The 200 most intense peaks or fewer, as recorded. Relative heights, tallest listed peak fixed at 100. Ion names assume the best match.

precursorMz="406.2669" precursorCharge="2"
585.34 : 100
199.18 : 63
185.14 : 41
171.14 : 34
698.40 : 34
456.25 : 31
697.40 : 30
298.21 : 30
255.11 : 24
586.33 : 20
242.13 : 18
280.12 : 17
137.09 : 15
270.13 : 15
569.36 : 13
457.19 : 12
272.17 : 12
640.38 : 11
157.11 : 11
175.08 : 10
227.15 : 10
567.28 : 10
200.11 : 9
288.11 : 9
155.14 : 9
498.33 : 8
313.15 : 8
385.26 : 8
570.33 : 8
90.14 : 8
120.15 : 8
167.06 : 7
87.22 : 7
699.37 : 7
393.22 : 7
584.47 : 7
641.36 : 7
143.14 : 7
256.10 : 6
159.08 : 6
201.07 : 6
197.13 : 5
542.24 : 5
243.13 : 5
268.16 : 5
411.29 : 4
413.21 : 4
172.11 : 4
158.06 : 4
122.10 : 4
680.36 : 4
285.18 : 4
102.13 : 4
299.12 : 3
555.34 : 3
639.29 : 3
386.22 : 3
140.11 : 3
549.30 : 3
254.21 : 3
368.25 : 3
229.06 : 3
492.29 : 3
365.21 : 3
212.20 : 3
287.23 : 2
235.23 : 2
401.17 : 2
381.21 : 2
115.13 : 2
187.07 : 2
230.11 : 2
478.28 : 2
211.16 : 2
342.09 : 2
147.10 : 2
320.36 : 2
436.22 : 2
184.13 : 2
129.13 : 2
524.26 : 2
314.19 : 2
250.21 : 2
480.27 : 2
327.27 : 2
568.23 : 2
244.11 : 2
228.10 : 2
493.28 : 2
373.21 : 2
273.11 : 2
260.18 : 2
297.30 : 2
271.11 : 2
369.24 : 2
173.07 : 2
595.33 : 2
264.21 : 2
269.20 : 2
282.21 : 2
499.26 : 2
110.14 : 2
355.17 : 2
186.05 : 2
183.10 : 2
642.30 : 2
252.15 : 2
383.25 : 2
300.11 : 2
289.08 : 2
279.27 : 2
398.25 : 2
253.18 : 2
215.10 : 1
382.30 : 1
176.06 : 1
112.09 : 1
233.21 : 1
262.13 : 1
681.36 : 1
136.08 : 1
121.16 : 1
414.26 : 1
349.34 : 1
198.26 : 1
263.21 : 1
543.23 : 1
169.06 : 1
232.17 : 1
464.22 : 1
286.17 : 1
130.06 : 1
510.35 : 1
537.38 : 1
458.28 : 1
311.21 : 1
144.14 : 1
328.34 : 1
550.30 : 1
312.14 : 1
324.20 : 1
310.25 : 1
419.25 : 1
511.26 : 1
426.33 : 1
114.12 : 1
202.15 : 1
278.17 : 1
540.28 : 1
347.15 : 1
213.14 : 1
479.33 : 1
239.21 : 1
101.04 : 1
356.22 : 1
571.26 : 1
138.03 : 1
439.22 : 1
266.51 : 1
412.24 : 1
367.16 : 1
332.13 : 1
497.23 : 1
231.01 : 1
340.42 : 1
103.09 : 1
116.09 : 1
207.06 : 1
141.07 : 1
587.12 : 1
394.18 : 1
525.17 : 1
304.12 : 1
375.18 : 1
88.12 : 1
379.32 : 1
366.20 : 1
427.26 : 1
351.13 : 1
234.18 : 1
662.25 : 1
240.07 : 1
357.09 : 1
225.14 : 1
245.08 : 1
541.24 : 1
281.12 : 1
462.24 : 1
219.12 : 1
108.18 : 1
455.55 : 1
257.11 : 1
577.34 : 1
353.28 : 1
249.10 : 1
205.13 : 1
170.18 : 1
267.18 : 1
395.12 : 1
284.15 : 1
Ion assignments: 171.14 = b2; 456.25 = y4; 697.40 = y7; 255.11 = y2-17; 242.13 = b3; 569.36 = y5; 457.19 = y4 iso1; 272.17 = y2; 640.38 = y6; 157.11 = y1-18; 175.08 = y1; 385.26 = y3; 143.14 = a2; 680.36 = y7-17; 386.22 = y3 iso1; 368.25 = y3-17; 681.36 = y7-17 iso1
Proposed peptide: LGALALPR as its M+1 isotope
Match confidence: 0.90
Close rivals: LLSTVIR[Label:13C(6)15N(4)] (prob. 0.05)
Formula: C37H67N11O9 | Share of listed intensity explained: 24% | Bonds covered: 7 of 7 | Neutral mass: 810.519 Da (M+1 peak)

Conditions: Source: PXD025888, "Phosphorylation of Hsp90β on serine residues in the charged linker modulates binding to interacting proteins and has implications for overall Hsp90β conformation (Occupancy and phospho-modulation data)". Sample source (organism): Homo sapiens. Analysis was carried out on Orbitrap Fusion. Fragment tolerance: 0.5 m/z.